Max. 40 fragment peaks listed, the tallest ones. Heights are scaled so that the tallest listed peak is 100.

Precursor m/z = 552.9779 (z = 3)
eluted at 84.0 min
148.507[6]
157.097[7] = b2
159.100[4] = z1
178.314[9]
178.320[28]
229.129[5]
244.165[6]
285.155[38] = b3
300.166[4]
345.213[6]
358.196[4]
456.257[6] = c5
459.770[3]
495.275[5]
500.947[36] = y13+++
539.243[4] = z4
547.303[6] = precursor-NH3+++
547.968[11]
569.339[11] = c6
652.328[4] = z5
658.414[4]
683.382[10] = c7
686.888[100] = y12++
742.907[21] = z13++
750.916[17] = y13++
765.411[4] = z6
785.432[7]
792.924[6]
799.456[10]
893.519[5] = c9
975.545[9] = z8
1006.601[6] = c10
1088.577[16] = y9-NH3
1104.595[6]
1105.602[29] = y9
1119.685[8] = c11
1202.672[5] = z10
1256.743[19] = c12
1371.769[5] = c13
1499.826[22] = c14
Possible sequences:
* GVQPGINLPLLHDQR [near certain]
Mods: none | Chemical formula: C73H121N23O21 | Monoisotopic mass: 1655.9107 Da | Precursor mass error: +0.7 ppm | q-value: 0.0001 | Residues whose order the peaks leave open: G1-V2, P4-G5, L8-P9

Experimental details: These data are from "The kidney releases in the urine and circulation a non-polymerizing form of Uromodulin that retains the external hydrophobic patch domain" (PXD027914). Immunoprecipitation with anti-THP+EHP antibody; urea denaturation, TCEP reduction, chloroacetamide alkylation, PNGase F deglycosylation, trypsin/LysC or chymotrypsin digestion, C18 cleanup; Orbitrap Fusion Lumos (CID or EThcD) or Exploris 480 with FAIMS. Sample details: organism: Homo sapiens; method: Orbitrap Fusion Lumos, trypsin digest, EThcD. Protease: trypsin. Acquired with EThcD fragmentation.